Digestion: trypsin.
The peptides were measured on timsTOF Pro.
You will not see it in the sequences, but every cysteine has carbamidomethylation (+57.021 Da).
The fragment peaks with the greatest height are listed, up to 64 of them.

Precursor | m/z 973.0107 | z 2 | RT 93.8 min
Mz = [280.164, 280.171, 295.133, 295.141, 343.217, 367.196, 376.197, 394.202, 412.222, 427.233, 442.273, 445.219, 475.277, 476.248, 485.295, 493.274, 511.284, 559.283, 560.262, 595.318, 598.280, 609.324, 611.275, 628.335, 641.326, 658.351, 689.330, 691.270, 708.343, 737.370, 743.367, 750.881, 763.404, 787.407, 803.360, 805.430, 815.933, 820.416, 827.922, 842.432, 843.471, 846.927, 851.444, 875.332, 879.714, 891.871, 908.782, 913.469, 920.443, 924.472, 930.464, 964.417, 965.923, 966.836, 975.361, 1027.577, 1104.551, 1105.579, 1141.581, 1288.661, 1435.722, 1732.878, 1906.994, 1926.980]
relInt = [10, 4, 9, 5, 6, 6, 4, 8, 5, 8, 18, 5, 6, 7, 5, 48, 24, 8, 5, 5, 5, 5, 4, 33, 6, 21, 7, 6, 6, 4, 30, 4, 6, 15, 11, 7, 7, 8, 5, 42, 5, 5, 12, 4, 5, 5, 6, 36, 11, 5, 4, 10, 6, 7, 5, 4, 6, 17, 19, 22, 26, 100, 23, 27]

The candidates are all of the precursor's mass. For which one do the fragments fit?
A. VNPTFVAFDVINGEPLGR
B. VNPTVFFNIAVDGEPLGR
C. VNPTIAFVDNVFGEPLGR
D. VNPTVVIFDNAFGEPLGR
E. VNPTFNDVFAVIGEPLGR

B, i.e. VNPTVFFNIAVDGEPLGR. Totals of matched b and y ions: 5 for A, 9 for B, 3 for C, 4 for D and 4 for E.

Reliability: high, 99%
Annotation: 442.273 (y4), 628.335 (y6), 743.367 (y7), 842.432 (y8), 913.469 (y9), 412.222 (b4), 511.284 (b5), 658.351 (b6), 805.430 (b7), 394.202 (b4-H2O), 493.274 (b5-H2O), 641.326 (b6-NH3), 787.407 (b7-H2O)